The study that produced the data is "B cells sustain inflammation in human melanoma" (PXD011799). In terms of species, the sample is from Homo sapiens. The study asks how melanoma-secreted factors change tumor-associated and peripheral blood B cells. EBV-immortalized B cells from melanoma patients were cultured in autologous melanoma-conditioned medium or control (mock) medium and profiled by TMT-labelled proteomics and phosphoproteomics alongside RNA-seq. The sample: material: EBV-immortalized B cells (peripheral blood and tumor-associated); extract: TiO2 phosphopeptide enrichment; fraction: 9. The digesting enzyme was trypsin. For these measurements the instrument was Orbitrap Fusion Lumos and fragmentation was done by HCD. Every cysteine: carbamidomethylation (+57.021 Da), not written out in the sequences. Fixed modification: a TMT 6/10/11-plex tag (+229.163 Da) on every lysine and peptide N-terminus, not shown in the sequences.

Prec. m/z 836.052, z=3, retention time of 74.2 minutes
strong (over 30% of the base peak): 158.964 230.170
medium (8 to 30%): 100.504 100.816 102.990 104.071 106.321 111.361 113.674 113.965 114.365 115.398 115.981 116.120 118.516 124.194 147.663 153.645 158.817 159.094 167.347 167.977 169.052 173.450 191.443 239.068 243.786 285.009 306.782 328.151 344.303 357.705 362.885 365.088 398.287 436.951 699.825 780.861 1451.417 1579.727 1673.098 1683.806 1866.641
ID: not identified
Neutral mass: 2505.134 Da